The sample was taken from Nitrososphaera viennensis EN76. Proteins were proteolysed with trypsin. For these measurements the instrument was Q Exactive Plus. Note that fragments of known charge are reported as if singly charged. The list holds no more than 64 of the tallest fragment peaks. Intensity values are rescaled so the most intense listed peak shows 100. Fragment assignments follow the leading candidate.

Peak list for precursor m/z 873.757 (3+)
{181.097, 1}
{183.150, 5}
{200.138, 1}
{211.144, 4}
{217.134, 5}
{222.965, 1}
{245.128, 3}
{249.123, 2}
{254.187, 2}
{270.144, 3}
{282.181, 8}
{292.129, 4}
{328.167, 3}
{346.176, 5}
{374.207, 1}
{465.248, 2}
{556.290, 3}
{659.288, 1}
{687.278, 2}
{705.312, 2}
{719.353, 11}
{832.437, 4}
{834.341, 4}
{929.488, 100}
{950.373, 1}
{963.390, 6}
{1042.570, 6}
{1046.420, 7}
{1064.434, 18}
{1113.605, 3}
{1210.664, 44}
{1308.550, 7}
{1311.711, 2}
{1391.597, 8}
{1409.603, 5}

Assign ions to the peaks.
556.290 -> y4; 719.353 -> y5; 832.437 -> y6; 929.488 -> y7; 465.248 -> y7++; 1042.570 -> y8; 1113.605 -> y9; 1210.664 -> y10; 1311.711 -> y11; 292.129 -> b2; 687.278 -> b5; 834.341 -> b6; 963.390 -> b7; 1064.434 -> b8; 1308.550 -> b10; 1409.603 -> b11; 705.312 -> b11++; 1046.420 -> b8-H2O; 1391.597 -> b11-H2O; 183.150 -> internal LP-CO; 211.144 -> internal LP; 217.134 -> internal PF-CO; 245.128 -> internal PF; 249.123 -> internal FT; 270.144 -> internal TPA; 282.181 -> internal PAL; 328.167 -> internal TPF-H2O; 346.176 -> internal TPF; 374.207 -> internal PLY

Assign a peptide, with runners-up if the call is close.
YQEEHFETPFTPALPLYYAFR
Reliability: high

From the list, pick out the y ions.
y4, y5, y6, y7, y8, y9, y10 and y11.

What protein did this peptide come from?
Uncharacterized aminotransferase OR putativesoluble hydrogenase, small subunit (NVIE_011960, A0A060HFQ8), residues 229 to 249.